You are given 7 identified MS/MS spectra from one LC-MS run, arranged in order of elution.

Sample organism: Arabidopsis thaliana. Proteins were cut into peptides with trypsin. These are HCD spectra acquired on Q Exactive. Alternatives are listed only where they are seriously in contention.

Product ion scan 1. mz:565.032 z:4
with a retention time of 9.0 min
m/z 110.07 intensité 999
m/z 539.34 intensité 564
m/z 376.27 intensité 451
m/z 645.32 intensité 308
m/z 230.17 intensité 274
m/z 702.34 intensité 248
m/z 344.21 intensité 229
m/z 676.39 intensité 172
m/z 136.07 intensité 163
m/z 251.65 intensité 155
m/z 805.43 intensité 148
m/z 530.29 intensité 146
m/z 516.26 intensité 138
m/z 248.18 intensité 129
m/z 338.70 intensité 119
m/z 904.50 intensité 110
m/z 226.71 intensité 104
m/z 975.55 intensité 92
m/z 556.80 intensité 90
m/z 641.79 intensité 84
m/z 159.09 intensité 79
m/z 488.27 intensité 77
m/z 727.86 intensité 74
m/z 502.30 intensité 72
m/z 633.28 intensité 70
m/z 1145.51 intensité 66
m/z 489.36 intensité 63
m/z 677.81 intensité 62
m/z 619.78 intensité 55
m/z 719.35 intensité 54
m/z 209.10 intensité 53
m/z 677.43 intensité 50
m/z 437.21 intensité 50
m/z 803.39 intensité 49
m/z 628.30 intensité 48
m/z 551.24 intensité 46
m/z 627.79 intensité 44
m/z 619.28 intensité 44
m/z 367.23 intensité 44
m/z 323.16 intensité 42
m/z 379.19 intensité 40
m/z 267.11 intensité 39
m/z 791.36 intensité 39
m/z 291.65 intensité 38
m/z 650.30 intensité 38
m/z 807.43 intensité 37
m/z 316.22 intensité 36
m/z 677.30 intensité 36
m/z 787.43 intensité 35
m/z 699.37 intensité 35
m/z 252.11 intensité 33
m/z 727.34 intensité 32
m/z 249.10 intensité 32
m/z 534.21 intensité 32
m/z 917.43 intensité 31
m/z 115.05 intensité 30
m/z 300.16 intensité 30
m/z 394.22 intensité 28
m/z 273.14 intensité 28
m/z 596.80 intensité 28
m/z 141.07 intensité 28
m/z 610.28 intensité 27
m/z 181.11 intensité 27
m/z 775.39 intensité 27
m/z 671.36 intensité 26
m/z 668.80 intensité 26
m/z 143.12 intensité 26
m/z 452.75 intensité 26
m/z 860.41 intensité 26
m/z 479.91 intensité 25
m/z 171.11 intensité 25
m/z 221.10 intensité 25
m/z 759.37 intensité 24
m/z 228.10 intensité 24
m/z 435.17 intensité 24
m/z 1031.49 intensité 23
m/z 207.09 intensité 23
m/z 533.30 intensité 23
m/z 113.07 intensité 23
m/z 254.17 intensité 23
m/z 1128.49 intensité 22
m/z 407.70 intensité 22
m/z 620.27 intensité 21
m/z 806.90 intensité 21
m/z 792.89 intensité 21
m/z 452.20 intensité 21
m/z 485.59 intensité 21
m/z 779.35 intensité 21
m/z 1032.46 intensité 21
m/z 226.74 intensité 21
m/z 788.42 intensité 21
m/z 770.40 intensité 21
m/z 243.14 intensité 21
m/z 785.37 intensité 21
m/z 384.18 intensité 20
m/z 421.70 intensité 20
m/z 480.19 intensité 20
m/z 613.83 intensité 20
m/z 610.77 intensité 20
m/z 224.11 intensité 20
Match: [TMT6plex]-NWDGTGGNNHAVEHYK[TMT6plex]
Match confidence: firm, 99%
Next best: -
Peak assignments:
110.07 imm(H)
115.05 int(GG)
136.07 imm(Y)
143.12 int(AV-CO)
159.09 imm(W)
171.11 int(AV)
181.11 int(HA-CO)
209.10 int(HA)
224.11 int(NH-CO)
230.17 tag ion
249.10 int(EH-H2O)
252.11 int(NH)
267.11 int(EH)
300.16 int(AVE)
316.22 a1
338.70 y3 2+
344.21 b1
376.27 y1
394.22 y4-H2O 2+
437.21 int(HAVE)
452.75 y5 2+
485.59 y11 3+
488.27 y6 2+
502.30 a2
530.29 b2
539.34 y2
556.80 y7 2+
613.83 y8 2+
633.28 b10-NH3 2+
641.79 b10 2+
645.32 b3
668.80 b11-NH3 2+
676.39 y3
699.37 y10 2+
702.34 b4
719.35 y11-NH3 2+
727.86 y11 2+
775.39 a5
785.37 b5-H2O
787.43 y4-H2O
788.42 y4-H2O isotope
791.36 b13 2+
803.39 b5
805.43 y4
806.90 y13 2+
860.41 b6
904.50 y5
917.43 b7
975.55 y6
1128.49 b9-NH3
1145.51 b9

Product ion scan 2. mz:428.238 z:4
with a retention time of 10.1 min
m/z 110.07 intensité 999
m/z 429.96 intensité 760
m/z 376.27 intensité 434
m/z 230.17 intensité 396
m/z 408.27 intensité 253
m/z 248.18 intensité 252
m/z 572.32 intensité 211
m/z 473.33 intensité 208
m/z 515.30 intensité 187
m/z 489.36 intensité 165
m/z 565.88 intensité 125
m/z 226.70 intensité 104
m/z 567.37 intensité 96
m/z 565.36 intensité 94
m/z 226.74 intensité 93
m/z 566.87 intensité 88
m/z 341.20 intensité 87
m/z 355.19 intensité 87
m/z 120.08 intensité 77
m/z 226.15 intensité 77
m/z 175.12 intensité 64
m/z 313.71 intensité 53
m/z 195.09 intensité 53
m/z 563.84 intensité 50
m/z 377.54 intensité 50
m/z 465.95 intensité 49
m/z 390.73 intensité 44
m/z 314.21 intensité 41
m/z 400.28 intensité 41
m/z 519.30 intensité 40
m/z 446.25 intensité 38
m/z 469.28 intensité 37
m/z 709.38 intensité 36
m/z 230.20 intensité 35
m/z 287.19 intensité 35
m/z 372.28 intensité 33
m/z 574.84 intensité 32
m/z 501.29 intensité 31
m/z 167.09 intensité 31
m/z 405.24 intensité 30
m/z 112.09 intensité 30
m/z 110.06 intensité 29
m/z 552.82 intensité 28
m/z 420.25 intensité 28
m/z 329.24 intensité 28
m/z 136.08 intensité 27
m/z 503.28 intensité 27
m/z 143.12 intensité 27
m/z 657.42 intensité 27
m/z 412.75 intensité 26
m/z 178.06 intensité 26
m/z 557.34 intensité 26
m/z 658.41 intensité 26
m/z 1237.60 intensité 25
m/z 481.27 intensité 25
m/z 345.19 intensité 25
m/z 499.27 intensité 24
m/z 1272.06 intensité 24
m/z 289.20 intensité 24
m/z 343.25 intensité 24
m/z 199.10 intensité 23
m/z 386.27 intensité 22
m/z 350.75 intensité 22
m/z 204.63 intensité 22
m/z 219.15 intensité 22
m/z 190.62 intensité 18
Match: [TMT6plex]-GLDGHVM[Oxidation]EHLK[TMT6plex]
Match confidence: firm, 99%
Next best: -
Peak assignments:
110.07 imm(H)
230.17 tag ion
287.19 b1
313.71 y3 2+
314.21 y3 2+ isotope
355.19 b5 2+
372.28 a2
376.27 y1
400.28 b2
469.28 y6-CH4SO 2+
489.36 y2
501.29 y6 2+
515.30 b3
572.32 b4
709.38 b5

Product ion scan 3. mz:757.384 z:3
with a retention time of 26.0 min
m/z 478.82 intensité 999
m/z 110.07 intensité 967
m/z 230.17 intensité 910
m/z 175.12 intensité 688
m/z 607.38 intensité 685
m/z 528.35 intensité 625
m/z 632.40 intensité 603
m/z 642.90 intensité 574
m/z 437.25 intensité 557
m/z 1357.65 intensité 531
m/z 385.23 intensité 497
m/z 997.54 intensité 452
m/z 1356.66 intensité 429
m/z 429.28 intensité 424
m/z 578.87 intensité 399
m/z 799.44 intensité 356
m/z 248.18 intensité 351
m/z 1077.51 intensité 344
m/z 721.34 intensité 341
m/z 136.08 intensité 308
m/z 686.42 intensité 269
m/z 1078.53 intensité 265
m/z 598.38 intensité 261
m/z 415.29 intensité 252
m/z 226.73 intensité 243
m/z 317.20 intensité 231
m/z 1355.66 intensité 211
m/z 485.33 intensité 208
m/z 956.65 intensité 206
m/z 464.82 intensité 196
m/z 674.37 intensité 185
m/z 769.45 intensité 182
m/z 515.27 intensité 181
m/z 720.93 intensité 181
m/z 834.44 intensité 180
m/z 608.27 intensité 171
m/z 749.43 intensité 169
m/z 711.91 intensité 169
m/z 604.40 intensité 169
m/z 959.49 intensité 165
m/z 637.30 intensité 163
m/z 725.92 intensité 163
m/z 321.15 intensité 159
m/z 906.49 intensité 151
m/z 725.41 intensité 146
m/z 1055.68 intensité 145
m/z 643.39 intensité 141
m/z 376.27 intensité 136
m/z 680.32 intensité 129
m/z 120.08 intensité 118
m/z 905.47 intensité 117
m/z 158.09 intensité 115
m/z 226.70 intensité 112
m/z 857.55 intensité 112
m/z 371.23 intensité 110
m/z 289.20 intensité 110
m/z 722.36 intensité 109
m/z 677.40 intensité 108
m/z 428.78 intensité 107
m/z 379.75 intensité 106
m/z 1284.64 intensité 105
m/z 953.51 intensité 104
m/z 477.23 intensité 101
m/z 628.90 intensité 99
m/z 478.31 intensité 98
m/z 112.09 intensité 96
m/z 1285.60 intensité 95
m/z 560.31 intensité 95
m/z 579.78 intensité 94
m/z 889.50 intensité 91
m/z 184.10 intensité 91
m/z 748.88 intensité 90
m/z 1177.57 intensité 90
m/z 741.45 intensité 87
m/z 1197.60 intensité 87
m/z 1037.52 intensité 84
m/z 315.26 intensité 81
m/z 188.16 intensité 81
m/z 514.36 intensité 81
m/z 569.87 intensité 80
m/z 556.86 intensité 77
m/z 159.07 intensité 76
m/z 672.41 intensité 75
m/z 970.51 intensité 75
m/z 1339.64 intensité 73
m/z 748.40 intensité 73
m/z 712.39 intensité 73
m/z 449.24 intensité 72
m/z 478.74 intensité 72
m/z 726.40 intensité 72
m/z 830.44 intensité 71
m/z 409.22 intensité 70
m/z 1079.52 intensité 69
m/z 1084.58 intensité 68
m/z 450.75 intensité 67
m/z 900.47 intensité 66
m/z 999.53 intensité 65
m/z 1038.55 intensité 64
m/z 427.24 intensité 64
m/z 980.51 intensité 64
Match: [TMT6plex]-VVGFHMEEDPTPAAANLSR
Match confidence: firm, 99%
Next best: -
Peak assignments:
110.07 imm(H)
112.09 imm(R-NH3)
120.08 imm(F)
158.09 y1-NH3
175.12 y1
230.17 tag ion
385.23 b5 2+
450.75 b6 2+
485.33 b3
515.27 b7 2+
560.31 y5
579.78 b8 2+
604.40 a4
632.40 b4
637.30 b9 2+
769.45 b5
799.44 y8
980.51 y10-NH3
997.54 y10

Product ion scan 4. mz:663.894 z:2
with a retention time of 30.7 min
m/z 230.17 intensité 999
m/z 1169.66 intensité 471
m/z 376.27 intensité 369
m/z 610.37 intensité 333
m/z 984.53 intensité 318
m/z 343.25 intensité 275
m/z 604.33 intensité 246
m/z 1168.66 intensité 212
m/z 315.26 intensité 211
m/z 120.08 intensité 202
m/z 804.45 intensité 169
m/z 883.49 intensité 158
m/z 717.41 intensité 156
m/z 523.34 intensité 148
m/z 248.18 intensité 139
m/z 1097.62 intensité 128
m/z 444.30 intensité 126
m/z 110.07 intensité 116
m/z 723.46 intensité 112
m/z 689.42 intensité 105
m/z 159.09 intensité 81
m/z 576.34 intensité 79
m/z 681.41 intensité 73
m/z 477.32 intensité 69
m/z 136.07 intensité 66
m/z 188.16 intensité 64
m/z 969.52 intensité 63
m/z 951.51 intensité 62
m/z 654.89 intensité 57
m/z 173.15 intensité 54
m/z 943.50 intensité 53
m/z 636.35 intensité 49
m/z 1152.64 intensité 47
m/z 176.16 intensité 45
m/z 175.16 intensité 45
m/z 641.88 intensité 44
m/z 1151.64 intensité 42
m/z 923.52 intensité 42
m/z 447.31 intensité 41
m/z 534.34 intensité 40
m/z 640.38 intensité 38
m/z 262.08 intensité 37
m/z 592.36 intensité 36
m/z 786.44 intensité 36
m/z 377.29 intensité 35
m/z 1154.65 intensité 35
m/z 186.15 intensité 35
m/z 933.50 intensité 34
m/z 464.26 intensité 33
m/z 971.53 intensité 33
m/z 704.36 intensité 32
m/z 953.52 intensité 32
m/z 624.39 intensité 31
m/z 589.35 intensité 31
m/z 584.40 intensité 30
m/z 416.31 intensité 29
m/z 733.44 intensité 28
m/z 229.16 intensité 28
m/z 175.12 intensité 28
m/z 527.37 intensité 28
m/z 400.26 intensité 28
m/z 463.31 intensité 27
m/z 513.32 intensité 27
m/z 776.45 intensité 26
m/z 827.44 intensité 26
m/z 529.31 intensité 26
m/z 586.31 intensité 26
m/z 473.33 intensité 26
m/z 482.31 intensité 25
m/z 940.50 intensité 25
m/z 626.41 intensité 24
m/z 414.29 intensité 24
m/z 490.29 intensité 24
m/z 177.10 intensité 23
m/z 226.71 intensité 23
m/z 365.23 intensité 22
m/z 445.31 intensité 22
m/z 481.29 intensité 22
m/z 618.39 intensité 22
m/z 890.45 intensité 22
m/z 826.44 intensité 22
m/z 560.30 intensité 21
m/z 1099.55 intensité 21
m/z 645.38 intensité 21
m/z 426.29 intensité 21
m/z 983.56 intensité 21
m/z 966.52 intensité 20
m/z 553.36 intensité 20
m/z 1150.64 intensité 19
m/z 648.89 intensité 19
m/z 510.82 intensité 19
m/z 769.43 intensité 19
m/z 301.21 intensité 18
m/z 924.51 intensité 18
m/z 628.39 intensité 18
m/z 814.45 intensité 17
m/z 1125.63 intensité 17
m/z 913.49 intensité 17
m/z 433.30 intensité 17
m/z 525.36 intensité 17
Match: [TMT6plex]-LTC[Carbamidomethyl]ISFK[TMT6plex]
Match confidence: good, 90%
Next best: [TMT6plex]-ITC[Carbamidomethyl]LSFK[TMT6plex] (speculative, 10%)
I/L variants: identical fragment masses.
Peak assignments (top candidate):
120.08 imm(F)
230.17 tag ion
262.08 int(TC[Carbamidomethyl])
315.26 a1
343.25 b1
376.27 y1
416.31 a2
426.29 b2-H2O
444.30 b2
445.31 b2 isotope
523.34 y2
576.34 a3
592.36 y3-H2O
604.33 b3
610.37 y3
654.89 parent-H2O 2+
689.42 a4
717.41 b4
723.46 y4
776.45 a5
786.44 b5-H2O
804.45 b5
883.49 y5
923.52 a6
924.51 a6 isotope
933.50 b6-H2O
951.51 b6
966.52 y6-H2O
984.53 y6
Probably mixed in: [TMT6plex]-M[Oxidation]IVDEGSEGFGFTK[TMT6plex] [z=3] - y2 477.32, b2 490.29, b3 589.35, y3 624.39, y4 681.41, b6 890.45

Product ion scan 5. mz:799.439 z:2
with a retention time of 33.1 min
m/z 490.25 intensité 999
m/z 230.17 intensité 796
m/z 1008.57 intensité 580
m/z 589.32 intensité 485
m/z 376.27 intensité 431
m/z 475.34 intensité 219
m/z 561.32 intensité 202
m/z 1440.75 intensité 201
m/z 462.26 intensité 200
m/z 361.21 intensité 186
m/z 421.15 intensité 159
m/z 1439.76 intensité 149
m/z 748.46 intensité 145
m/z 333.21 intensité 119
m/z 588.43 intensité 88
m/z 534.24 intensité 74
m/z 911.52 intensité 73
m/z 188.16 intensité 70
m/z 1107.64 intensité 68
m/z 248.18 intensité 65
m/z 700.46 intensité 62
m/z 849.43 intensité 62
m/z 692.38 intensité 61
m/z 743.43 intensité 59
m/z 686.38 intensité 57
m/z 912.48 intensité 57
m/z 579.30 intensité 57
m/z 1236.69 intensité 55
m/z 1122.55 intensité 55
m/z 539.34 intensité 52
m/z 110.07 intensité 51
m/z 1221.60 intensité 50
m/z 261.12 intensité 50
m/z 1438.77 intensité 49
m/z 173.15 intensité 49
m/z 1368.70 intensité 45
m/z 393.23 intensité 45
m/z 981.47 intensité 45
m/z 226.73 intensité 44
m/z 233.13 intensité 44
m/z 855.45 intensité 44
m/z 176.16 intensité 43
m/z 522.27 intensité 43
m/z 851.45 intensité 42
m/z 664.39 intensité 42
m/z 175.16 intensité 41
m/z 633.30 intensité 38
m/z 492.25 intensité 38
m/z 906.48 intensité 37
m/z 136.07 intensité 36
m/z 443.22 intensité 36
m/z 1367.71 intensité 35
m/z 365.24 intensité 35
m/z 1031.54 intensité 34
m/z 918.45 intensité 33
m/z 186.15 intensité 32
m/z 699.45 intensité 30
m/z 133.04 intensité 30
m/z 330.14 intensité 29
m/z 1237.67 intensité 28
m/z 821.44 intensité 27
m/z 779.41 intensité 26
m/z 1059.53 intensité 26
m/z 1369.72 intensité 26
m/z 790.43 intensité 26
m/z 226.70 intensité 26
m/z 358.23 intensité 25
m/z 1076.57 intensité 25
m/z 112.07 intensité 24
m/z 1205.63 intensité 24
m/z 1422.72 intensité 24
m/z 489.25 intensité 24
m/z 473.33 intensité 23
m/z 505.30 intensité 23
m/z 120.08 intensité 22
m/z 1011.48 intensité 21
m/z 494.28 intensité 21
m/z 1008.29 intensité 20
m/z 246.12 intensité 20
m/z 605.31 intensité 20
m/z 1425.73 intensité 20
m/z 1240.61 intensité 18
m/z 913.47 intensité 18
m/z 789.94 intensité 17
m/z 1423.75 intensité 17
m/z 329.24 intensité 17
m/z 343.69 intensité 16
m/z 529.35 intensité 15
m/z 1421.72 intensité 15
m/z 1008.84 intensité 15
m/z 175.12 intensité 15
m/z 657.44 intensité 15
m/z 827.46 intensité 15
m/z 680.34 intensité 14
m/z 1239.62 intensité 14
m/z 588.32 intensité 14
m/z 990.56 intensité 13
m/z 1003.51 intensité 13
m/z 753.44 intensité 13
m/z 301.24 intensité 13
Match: [TMT6plex]-YEGLYGFYK[TMT6plex]
Match confidence: good, 90%
Next best: -
Peak assignments:
120.08 imm(F)
136.07 imm(Y)
230.17 tag ion
365.24 a1
376.27 y1
393.23 b1
494.28 a2
522.27 b2
539.34 y2
579.30 b3
664.39 a4
692.38 b4
743.43 y4
790.43 parent-H2O 2+
855.45 b5
906.48 y5
912.48 b6
1031.54 a7
1059.53 b7
1076.57 y7
1205.63 y8
Probably mixed in: [TMT6plex]-MEVPYC[Carbamidomethyl]IVK[TMT6plex] [z=2] - y2 475.34, b2 490.25, y3 588.43, b3 589.32, b4 686.38, y4 748.46, b5 849.43, y5 911.52, y6 1008.57, y7 1107.64, b7 1122.55, b8 1221.60, y8 1236.69

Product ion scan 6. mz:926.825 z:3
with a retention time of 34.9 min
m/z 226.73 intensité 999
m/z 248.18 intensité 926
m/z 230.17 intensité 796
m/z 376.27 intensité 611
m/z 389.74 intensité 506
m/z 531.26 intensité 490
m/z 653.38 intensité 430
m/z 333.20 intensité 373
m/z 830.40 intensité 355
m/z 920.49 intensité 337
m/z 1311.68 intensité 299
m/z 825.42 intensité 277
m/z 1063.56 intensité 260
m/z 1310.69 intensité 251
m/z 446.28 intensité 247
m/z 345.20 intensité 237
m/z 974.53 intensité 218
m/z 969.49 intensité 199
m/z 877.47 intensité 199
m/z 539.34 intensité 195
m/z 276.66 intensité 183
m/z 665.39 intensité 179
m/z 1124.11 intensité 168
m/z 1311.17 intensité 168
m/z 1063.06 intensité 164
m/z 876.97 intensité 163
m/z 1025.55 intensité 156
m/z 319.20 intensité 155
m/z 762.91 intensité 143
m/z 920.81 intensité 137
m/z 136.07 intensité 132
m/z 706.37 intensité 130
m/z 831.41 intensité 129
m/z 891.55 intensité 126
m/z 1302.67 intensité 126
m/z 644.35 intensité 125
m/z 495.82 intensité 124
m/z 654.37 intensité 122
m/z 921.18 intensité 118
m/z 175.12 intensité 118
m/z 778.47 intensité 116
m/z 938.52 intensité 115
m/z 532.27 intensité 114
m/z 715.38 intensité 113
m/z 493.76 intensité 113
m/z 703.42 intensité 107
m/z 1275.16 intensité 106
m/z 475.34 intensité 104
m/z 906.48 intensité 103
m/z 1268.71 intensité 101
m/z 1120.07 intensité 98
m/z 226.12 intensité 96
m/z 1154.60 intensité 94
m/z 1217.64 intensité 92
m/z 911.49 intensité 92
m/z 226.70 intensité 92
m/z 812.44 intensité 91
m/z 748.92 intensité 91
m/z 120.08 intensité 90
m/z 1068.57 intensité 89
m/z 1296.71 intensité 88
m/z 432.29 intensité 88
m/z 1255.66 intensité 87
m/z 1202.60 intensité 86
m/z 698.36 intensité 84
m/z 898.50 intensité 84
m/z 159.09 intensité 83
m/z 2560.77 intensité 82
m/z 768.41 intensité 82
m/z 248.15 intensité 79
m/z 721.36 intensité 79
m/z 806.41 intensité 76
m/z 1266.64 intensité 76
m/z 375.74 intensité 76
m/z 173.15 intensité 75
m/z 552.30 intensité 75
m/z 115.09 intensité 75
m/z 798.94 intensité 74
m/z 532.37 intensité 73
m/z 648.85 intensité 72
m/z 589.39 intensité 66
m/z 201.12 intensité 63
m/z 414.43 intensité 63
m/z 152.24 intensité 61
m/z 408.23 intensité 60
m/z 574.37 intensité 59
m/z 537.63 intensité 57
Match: [TMT6plex]-GAHGIIIVYDVTDEESFNNVK[TMT6plex]
Match confidence: firm, 99%
Next best: -
Peak assignments:
120.08 imm(F)
136.07 imm(Y)
230.17 tag ion
248.15 b3 2+
276.66 b4 2+
333.20 b5 2+
376.27 y1
389.74 b6 2+
446.28 b7 2+
475.34 y2
495.82 b8 2+
552.30 b4
589.39 y3
665.39 b5
703.42 y4
778.47 b6
891.55 b7
920.49 y6-NH3
920.81 parent-H2O 3+
1202.60 y19-NH3 2+
1268.71 b10
Probably mixed in: [TMT6plex]-DADLADRPQLSIVESIGDNYK[TMT6plex] [z=3] - b3 531.26, y2 539.34, b4 644.35, y3 653.38, b5 715.38, y4 768.41, y5 825.42, b6 830.40, y6 938.52, y7 1025.55, y8 1154.60

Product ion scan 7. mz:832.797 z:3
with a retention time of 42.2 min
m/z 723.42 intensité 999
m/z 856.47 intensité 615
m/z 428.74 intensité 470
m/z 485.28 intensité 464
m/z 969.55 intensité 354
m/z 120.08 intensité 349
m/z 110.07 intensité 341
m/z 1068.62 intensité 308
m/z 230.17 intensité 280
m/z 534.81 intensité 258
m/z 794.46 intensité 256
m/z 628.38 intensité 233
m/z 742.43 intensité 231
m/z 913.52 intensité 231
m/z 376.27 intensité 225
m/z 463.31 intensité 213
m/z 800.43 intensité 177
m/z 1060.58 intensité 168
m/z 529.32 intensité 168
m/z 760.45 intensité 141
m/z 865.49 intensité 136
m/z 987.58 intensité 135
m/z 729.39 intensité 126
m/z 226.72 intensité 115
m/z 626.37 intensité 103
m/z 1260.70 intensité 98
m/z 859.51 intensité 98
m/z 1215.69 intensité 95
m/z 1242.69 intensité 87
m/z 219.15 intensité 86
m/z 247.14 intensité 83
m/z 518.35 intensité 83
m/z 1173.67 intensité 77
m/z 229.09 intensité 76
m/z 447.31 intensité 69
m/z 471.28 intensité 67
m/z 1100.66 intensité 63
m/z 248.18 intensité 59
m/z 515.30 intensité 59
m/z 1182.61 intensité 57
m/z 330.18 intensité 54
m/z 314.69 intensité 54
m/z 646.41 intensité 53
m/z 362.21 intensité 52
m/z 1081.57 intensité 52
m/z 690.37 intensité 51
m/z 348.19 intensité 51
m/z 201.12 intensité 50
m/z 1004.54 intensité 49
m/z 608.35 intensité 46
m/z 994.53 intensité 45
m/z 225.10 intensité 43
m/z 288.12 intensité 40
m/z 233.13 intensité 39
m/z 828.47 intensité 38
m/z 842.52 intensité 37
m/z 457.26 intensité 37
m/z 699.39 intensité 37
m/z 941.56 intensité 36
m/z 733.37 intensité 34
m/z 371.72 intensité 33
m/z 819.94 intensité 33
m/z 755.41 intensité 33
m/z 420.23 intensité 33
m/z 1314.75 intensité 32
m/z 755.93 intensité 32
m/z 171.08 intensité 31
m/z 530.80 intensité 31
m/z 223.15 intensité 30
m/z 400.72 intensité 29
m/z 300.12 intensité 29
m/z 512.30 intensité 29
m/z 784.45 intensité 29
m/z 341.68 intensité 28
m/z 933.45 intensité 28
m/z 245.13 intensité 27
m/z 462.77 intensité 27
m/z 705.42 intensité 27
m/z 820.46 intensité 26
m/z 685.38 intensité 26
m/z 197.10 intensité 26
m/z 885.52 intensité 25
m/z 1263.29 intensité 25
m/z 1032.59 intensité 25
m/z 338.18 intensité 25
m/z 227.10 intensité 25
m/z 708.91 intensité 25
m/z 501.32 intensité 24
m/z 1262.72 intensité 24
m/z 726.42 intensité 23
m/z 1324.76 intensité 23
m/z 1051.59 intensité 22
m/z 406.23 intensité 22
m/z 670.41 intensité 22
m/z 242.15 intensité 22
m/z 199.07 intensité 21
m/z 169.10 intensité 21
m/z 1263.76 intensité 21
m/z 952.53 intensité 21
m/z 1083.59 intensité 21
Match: [TMT6plex]-AEVVNNLVFVTSEAAPYSK[TMT6plex]
Match confidence: firm, 99%
Next best: -
Peak assignments:
120.08 imm(F)
169.10 int(AP)
201.12 int(VT)
219.15 int(VF-CO)
229.09 int(NN)
230.17 tag ion
247.14 int(VF)
288.12 int(SEA)
330.18 int(FVT-H2O)
348.19 int(FVT)
362.21 y4 2+
376.27 y1
463.31 y2
501.32 a3
529.32 b3
608.35 y3-H2O
626.37 y3
628.38 b4
705.42 y4-H2O
723.42 y4
742.43 b5
755.41 y12-H2O 2+
755.93 y12-H2O 2+ isotope
794.46 y5
828.47 a6
856.47 b6
865.49 y6
941.56 a7
952.53 b7-NH3
969.55 b7
994.53 y7
1051.59 b8-NH3
1068.62 b8
1081.57 y8
1182.61 y9
1215.69 b9
1314.75 b10